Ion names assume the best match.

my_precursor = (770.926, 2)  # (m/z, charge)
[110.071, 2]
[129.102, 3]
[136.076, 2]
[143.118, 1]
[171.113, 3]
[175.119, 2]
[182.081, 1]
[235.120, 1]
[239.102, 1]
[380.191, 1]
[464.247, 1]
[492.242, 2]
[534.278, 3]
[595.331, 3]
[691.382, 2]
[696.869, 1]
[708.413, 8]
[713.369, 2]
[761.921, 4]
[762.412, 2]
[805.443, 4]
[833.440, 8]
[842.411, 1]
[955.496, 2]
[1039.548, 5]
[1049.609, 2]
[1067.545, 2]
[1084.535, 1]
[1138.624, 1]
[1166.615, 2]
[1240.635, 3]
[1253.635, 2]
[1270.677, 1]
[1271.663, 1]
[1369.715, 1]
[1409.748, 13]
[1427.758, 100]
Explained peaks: 110.071 = imm. H; 143.118 = a2; 171.113 = b2; 235.120 = int(PH); 464.247 = a5; 492.242 = b5; 534.278 = b10^2; 691.382 = y6-17; 696.869 = b13-17^2; 708.413 = y6; 761.921 = precursor-18^2; 762.412 = precursor-17^2; 805.443 = a8; 833.440 = b8; 1039.548 = a10; 1049.609 = y9; 1067.545 = b10; 1138.624 = a11; 1166.615 = b11; 1240.635 = y11-17; 1253.635 = b12; 1409.748 = b13; 1427.758 = y13
First choice: IGIGEVLEPHVSRL with a sodium ion in place of a proton (+21.982 Da) (unlocalised) (probable)
Protein's organism: Pseudomonas aeruginosa

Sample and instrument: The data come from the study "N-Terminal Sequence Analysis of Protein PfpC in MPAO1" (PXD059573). This sample is of Pseudomonas aeruginosa PAO1 origin. Sample conditions: strain: MPAO1; extract: in-gel protease digest. The enzyme used for digestion was chymotrypsin. Instrument used: Q Exactive HF.